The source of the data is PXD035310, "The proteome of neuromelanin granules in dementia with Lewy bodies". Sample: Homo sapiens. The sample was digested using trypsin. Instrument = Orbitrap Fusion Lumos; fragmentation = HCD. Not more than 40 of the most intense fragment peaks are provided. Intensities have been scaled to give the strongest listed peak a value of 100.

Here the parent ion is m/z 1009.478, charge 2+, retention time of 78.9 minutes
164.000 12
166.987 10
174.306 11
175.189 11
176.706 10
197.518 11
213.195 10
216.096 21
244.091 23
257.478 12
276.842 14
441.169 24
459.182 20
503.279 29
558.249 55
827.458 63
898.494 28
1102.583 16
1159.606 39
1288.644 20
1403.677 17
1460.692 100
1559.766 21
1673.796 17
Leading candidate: (cam)-DATNVGDEGGFAPNILENK 0.70
Neutral mass: 2016.941 Da
Assigned peaks: 503.279 (y(4)+), 827.458 (y(7)+), 898.494 (y(8)+), 1102.583 (y(10)+), 1159.606 (y(11)+), 1288.644 (y(12)+), 1403.677 (y(13)+), 1460.692 (y(14)+), 1559.766 (y(15)+), 1673.796 (y(16)+), 244.091 (b(2)+), 459.182 (b(4)+), 558.249 (b(5)+), 441.169 (b(4)-H2O+), 216.096 (a(2)+)